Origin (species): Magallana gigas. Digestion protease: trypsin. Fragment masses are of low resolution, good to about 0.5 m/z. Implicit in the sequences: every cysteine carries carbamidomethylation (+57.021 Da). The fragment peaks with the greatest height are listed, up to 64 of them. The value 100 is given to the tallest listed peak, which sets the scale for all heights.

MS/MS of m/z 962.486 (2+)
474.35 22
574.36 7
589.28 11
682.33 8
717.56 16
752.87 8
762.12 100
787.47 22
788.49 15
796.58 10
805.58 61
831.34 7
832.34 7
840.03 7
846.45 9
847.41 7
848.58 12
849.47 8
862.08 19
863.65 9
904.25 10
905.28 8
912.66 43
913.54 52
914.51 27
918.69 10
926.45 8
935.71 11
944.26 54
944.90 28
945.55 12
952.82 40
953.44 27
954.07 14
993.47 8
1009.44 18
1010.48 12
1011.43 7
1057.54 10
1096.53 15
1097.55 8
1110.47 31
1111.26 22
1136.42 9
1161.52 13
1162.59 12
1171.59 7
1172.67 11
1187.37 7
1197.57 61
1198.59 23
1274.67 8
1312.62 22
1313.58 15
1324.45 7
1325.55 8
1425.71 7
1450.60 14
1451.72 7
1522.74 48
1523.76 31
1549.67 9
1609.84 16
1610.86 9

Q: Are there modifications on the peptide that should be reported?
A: No, there is none to report.

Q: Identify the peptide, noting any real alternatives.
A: GGSISPLDTSYEKDVSLR
Assignment confidence: 99%
Not ruled out: nothing close

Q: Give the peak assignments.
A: 474.35 = y4, 589.28 = y5, 752.87 = y13-18^2+, 762.12 = y13^2+, 796.58 = y14-18^2+, 805.58 = y14^2+, 846.45 = y7, 862.08 = y15^2+, 953.44 = prec-18^2+, 1009.44 = y8, 1010.48 = y8 M+1, 1096.53 = y9, 1097.55 = y9 M+1, 1197.57 = y10, 1198.59 = y10 M+1, 1312.62 = y11, 1313.58 = y11 M+1, 1425.71 = y12, 1450.60 = b14, 1451.72 = b14 M+1, 1522.74 = y13, 1523.76 = y13 M+1, 1549.67 = b15, 1609.84 = y14, 1610.86 = y14 M+1

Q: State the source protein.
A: Ankyrin-2 (CGI_10019530, K1Q086), residues 973 to 990.

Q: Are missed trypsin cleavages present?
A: Cleavage did not occur after K13; the total is 1.

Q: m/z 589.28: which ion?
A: At m/z 589.28 the ion is y5, which denotes the last 5 residues (DVSLR), charge 1+.

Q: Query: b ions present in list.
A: b14 and b15.